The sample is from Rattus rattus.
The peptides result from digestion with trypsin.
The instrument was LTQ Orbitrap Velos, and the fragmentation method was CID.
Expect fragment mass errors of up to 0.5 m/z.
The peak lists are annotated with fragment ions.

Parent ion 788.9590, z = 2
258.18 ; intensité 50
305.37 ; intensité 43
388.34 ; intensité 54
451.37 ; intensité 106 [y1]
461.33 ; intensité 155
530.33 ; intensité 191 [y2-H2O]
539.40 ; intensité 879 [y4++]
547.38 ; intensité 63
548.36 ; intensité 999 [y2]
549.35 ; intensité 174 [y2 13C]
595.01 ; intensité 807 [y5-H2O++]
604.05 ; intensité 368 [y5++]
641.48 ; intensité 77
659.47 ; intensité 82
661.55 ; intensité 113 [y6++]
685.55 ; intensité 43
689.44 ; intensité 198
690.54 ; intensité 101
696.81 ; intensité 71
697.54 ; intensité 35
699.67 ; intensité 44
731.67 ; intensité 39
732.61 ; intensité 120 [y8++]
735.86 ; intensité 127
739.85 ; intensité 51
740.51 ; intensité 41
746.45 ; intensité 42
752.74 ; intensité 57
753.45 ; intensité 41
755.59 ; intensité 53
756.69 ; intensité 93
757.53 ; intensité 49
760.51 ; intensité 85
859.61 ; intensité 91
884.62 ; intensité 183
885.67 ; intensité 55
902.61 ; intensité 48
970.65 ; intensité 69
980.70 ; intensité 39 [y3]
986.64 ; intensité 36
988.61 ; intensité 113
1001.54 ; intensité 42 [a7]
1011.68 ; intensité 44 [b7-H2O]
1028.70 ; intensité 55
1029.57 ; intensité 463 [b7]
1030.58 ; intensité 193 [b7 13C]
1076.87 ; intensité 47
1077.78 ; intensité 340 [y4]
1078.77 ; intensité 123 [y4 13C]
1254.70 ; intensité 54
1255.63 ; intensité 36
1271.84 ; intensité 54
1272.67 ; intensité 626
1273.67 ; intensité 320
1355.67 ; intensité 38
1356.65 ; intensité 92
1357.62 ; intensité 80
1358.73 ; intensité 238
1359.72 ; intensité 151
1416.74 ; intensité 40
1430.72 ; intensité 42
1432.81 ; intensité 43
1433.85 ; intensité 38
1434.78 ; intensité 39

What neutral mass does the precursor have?
With 1.00728 as the proton mass, (m/z − 1.00728) × 2 = 1575.903 Da.

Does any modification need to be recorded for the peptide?
Yes. On the peptide: acetylation on the N-terminus, an iTRAQ 8-plex tag on K7 and an iTRAQ 8-plex tag on K9.

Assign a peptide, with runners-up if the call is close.
#1 (ac)-AAADEPK(itraq8)PK(itraq8), probability 99%